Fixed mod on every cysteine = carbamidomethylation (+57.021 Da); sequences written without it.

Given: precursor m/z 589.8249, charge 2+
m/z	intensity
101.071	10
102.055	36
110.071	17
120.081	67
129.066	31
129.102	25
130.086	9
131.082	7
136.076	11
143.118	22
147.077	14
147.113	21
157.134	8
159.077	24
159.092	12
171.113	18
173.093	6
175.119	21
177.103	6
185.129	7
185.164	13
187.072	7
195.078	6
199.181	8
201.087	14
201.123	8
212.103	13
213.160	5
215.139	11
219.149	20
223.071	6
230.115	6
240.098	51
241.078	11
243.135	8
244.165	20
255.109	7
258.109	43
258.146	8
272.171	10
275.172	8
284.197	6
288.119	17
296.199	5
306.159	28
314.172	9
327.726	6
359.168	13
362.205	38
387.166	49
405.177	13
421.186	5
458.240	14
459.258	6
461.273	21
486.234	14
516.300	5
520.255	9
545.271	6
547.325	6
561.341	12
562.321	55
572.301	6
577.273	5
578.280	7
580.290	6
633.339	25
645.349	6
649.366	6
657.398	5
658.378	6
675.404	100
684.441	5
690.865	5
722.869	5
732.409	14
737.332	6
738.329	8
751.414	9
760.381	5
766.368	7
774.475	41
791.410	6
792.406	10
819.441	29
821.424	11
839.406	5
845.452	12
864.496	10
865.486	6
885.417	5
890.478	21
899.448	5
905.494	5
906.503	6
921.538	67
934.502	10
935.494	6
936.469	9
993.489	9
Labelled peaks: y(1) +K 147.113, y(2) +Q 275.172, y(3) +S 362.205, y(4) +V 461.273, y(5) +T 562.321, y(6) +L 675.404, y(7) +V 774.475, y(8) +F 921.538, b(2) +EQ 258.109, b(3) +F 405.177, y(1)-H2O 129.102, y(1)-NH3 130.086, y(2)-NH3 258.146, y(6)-H2O 657.398, y(6)-NH3 658.378, y(9)-H2O++ 516.300, b(2)-H2O 240.098, b(3)-H2O 387.166, b(4)-H2O 486.234, a(1) 102.055, a(2) 230.115, internal VL-CO 185.164, internal TV 201.123, internal VL 213.160, internal LT 215.139, Q immonium 101.071, F immonium 120.081
Leading candidate: EQFVLTVSQK (very strong)
Mods: none
Monoisotopic mass: 1177.6343 Da
Intensity explained: 49%
Cleavages seen: 8 of 9
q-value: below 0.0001

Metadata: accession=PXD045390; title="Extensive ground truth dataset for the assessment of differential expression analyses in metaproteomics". The digest was prepared with trypsin. MS/MS on Orbitrap Exploris 480, fragmentation by HCD.